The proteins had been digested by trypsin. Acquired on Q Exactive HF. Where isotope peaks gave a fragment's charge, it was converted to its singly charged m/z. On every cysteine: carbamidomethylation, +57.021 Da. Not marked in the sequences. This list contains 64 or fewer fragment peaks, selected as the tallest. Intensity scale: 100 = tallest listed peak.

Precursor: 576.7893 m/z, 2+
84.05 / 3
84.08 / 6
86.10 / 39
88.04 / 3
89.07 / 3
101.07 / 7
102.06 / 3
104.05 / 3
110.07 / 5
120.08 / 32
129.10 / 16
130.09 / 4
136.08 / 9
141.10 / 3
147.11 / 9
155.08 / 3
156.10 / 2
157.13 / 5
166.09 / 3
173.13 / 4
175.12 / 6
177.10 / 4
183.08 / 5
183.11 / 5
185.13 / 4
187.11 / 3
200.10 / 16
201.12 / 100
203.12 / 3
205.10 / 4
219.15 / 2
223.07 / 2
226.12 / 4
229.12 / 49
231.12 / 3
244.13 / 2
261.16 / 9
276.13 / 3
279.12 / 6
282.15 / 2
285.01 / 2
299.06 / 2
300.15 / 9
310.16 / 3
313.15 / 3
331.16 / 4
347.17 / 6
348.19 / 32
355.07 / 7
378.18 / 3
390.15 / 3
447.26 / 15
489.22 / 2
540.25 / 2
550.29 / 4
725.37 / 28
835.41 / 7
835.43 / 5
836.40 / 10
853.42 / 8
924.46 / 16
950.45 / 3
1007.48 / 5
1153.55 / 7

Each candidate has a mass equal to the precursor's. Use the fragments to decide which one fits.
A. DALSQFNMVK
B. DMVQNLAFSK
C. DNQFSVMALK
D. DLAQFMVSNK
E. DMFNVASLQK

Candidate D.

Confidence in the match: 99%
Marked peaks:
  84.05 immonium Q-NH3
  84.08 immonium K-NH3
  86.10 immonium L/I
  88.04 a1
  101.07 immonium Q
  104.05 immonium M
  120.08 immonium F
  129.10 y1-H2O
  130.09 y1-NH3
  147.11 y1
  157.13 internal LA-CO
  185.13 internal LA
  187.11 internal VS
  200.10 internal AQ
  201.12 a2
  203.12 internal MV-CO
  229.12 b2
  231.12 internal MV
  244.13 y2-NH3
  261.16 y2
  276.13 internal QF
  279.12 internal FM
  282.15 b3-H2O
  300.15 b3
  331.16 y3-NH3
  347.17 internal AQF
  348.19 y3
  378.18 internal FMV
  447.26 y4
  725.37 y6
  835.41 y7-H2O
  836.40 y7-NH3
  853.42 y7
  924.46 y8